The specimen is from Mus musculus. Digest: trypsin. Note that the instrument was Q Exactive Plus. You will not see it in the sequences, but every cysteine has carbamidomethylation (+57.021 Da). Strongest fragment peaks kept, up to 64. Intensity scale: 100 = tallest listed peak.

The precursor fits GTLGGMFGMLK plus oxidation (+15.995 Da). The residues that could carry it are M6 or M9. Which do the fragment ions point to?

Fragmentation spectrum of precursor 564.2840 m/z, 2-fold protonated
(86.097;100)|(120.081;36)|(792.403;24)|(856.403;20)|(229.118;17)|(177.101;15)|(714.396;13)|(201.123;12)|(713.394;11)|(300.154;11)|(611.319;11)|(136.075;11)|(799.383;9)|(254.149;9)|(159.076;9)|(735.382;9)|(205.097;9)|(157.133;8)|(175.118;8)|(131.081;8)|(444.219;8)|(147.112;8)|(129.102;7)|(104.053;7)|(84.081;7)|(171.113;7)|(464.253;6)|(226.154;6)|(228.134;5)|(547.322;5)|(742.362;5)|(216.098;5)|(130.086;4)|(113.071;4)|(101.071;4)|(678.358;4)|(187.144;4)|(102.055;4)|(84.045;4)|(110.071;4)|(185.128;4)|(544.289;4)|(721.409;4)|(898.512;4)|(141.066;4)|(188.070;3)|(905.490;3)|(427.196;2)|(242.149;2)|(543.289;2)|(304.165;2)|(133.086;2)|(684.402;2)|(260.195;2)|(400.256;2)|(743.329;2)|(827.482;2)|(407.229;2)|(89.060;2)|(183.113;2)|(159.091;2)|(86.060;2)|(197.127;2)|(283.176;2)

It is on M9, making the peptide GTLGGMFGM[Oxidation]LK. ion(s): y3 at 407.229, y4 at 464.253 and y5 at 611.319 | fits: M9 | does not fit: M6.

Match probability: 0.99
Annotation:
- 84.08: immonium K-NH3
- 86.10: immonium L/I
- 104.05: immonium M
- 120.08: immonium F
- 129.10: y1-H2O
- 130.09: y1-NH3
- 131.08: a2
- 141.07: b2-H2O
- 147.11: y1
- 159.08: b2
- 171.11: int(LG)
- 177.10: int(FG-CO)
- 205.10: int(FG)
- 228.13: int(LGG)
- 254.15: b3-H2O
- 260.20: y2
- 400.26: y4-CH4SO
- 407.23: y3
- 464.25: y4
- 547.32: y5-CH4SO
- 611.32: y5
- 678.36: y6-CH4SO
- 735.38: y7-CH4SO
- 742.36: y6
- 792.40: y8-CH4SO
- 799.38: y7
- 856.40: y8
- 905.49: y9-CH4SO